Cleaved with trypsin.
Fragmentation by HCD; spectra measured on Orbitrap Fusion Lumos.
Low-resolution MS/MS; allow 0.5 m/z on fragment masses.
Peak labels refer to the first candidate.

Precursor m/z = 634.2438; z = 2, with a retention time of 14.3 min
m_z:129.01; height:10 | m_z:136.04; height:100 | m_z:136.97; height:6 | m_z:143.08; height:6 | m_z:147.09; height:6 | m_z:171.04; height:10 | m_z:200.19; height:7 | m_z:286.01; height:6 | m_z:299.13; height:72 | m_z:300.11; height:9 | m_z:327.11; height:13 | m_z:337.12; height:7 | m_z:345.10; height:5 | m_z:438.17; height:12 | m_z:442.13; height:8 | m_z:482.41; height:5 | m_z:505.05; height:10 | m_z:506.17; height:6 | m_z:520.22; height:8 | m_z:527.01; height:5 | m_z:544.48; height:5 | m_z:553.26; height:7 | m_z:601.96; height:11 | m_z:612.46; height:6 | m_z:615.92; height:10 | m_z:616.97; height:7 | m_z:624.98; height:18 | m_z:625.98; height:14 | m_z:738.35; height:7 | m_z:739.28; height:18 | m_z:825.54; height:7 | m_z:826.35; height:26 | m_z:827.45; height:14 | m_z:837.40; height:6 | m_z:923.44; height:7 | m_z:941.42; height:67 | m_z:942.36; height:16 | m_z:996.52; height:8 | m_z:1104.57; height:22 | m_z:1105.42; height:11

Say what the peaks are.
y1-H2O 129.01, y1 147.09, a2 299.13, b2 327.11, y3 337.12, y4 438.17, b3 442.13, y5 553.26, y7 739.28, y8 826.35, y8+i 827.45, y9-H2O 923.44, y9 941.42, y9+i 942.36, y10 1104.57, y10+i 1105.42

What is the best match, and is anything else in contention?
YYDSGEDTSCK
Estimated probability: 99%
Alternative assignments: n/a

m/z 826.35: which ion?
The peak at m/z 826.35 is assigned to y8, which represents the last 8 residues (SGEDTSCK), charge 1+.

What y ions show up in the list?
y1, y3, y4, y5, y7, y8, y9 and y10.